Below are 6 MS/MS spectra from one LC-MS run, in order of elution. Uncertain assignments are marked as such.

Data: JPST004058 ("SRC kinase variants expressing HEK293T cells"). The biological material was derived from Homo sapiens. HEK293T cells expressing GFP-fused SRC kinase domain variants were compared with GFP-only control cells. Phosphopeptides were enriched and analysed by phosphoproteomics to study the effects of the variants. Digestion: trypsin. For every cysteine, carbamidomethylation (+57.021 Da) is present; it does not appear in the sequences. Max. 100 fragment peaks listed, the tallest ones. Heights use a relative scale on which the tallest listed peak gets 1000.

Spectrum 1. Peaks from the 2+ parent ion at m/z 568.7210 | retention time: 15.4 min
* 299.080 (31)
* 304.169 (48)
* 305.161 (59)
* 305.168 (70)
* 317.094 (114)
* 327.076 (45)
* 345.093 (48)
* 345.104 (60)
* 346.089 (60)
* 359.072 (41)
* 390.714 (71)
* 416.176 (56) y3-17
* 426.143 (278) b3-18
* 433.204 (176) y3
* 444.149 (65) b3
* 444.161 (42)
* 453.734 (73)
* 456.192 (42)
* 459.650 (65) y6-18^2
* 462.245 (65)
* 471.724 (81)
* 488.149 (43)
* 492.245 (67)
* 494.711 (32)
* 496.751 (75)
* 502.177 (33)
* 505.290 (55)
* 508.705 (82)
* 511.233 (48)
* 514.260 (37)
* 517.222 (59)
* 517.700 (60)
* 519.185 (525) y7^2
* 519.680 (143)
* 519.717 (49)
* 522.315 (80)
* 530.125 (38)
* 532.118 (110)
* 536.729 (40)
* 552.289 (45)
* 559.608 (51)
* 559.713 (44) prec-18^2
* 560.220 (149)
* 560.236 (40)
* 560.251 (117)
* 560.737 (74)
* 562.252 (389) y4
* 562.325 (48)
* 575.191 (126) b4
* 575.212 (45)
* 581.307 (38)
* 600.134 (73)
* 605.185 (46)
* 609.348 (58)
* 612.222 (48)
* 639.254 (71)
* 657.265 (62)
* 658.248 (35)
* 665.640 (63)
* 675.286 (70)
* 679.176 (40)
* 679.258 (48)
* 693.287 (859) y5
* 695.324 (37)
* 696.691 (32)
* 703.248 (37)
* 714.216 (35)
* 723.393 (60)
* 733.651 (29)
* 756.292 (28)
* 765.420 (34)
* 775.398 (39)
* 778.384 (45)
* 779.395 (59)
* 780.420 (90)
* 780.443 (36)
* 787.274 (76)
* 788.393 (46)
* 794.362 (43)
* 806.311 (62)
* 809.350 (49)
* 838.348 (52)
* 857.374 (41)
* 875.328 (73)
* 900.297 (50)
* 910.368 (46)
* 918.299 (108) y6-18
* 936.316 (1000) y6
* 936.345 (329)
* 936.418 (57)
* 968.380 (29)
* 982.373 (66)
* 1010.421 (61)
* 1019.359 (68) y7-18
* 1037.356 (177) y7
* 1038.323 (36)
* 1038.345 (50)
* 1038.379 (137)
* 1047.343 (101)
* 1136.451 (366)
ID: VTY(ph)MEEER
Match confidence: confident
Molecular formula: C44H70N11O20PS
Bonds covered: 5 of 7
Order taken from the database: E6-R8

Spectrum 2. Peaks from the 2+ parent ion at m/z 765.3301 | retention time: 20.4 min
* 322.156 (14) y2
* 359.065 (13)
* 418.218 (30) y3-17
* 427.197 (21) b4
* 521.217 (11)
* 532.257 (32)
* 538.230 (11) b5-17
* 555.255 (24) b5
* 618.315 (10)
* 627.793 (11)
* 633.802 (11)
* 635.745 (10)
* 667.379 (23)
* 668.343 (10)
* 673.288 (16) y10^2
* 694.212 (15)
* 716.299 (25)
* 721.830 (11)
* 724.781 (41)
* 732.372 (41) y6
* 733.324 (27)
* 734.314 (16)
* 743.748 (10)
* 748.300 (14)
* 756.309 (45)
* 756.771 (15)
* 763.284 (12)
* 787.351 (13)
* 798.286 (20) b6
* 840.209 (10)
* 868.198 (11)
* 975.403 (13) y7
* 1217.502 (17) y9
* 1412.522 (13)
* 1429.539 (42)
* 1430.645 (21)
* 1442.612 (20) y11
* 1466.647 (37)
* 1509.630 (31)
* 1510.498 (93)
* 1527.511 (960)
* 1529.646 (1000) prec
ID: SPQNQY(ph)PAELM(ox)R
Match confidence: fairly confident
Molecular formula: C61H97N18O24PS
Bonds covered: 7 of 11
Order taken from the database: P7-L10, M11-R12

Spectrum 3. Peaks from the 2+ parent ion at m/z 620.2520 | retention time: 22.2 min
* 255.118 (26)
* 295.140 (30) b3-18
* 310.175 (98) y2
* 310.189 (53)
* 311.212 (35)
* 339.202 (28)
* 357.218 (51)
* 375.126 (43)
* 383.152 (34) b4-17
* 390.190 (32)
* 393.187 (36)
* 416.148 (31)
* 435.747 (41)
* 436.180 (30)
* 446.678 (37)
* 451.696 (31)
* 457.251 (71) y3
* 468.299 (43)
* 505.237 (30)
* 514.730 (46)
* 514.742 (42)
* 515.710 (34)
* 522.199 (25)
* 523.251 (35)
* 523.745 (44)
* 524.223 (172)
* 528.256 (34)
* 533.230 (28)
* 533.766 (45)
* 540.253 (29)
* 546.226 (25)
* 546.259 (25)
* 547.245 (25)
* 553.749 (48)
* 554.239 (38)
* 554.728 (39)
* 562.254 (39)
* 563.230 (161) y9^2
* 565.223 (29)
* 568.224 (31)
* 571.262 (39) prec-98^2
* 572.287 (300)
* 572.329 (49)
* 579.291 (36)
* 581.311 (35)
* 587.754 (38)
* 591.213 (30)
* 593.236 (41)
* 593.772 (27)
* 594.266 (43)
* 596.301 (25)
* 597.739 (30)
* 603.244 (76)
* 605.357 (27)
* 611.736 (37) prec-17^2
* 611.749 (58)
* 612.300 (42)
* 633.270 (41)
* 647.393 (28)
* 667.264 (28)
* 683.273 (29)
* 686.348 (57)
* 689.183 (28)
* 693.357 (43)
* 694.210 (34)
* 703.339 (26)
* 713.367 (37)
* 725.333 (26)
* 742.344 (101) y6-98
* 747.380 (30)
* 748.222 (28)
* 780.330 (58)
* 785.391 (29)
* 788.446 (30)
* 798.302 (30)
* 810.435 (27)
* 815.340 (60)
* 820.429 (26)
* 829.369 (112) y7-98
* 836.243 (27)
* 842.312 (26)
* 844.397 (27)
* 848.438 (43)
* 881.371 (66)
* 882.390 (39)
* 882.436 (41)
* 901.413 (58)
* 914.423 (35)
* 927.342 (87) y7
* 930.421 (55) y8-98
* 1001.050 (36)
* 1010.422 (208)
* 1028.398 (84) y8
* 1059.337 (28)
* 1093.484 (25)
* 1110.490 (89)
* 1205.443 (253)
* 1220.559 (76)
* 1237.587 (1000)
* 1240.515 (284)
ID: NPTSS(ph)SEFYK
Match confidence: tentative
Also possible: NPTSSS(ph)EFYK (doubtful); NPTS(ph)SSEFYK (doubtful)

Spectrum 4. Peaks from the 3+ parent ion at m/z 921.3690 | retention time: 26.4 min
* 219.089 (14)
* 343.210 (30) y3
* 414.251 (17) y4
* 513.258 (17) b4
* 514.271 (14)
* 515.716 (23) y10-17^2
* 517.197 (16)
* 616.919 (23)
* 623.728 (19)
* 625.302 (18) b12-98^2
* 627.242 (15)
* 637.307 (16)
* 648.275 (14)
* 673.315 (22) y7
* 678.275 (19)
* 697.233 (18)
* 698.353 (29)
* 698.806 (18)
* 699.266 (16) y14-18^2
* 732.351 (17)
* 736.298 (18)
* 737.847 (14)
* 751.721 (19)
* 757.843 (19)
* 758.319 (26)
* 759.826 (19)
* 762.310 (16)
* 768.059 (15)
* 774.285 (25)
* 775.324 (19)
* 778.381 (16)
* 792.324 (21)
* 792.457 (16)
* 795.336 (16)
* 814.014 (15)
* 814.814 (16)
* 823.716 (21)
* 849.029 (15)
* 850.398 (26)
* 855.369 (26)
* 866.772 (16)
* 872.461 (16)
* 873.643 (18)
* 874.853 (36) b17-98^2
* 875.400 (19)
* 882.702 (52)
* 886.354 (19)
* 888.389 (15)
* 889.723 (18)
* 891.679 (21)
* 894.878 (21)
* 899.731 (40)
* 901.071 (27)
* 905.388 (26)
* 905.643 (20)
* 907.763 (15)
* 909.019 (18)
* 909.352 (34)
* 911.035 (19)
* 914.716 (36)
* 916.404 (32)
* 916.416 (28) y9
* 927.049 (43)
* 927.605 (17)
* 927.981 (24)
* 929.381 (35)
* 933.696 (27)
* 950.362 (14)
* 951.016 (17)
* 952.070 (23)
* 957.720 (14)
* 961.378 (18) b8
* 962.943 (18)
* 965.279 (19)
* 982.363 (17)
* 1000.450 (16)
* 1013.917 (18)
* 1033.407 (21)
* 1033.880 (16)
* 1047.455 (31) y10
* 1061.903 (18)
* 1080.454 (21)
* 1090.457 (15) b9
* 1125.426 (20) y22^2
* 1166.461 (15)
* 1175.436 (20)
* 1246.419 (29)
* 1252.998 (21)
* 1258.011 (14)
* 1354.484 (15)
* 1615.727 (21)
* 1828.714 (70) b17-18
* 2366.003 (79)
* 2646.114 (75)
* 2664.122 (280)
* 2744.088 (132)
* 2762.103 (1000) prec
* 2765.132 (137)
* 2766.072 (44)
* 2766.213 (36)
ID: RQPMPS(ph)PSEGSLS(ph)SGGMDQGSDAPAR
Match confidence: doubtful
Also possible: RQPMPS(ph)PSEGSLSS(ph)GGMDQGSDAPAR (doubtful); RQPMPS(ph)PSEGS(ph)LSSGGMDQGSDAPAR (doubtful)

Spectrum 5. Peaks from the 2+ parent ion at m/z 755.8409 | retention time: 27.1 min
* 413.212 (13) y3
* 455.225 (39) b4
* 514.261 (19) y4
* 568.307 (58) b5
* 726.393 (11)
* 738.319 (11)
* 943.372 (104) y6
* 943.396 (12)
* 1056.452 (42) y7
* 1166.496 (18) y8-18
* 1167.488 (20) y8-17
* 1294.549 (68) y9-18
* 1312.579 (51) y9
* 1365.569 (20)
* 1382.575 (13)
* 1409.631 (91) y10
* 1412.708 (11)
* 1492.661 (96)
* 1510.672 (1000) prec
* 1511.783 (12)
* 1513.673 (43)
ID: TPQQLWY(ph)THEK
Match confidence: confident
Molecular formula: C66H96N17O22P
Bonds covered: 6 of 10
Order taken from the database: W6-Y7, H9-K11

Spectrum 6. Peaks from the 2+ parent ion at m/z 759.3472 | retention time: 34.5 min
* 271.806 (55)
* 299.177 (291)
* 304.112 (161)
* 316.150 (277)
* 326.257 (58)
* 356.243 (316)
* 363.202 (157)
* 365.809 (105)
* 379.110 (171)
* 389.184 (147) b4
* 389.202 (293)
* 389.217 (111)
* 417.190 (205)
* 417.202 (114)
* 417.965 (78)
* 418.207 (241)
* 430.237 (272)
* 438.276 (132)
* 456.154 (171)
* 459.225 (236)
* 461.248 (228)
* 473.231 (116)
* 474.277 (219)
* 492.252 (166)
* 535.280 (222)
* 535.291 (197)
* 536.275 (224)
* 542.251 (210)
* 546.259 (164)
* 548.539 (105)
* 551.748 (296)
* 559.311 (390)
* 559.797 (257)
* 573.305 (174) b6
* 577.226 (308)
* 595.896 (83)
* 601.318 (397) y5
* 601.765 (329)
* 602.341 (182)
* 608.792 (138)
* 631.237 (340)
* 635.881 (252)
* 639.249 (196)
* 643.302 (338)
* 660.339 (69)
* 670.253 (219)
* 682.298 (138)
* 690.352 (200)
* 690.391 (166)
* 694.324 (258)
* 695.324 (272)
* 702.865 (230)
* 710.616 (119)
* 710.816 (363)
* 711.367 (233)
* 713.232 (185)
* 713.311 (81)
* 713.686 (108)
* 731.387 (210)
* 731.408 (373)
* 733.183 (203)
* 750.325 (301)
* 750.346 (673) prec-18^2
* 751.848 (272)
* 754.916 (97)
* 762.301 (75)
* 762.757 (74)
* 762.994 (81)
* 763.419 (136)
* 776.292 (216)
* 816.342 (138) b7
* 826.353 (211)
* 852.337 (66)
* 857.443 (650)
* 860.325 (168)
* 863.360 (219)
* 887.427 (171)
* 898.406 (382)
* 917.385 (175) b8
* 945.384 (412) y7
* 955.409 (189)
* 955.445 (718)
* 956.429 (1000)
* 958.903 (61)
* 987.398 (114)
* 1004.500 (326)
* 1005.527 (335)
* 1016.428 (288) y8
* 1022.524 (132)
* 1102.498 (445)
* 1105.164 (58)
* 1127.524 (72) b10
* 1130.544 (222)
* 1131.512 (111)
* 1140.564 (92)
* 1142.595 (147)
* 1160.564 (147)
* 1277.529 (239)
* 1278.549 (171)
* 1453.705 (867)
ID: IGAM(ox)LAY(ph)TPLDEK
Match confidence: fairly confident
Molecular formula: C64H105N14O24PS
Bonds covered: 6 of 12
Order taken from the database: I1-M4, P9-L10, D11-K13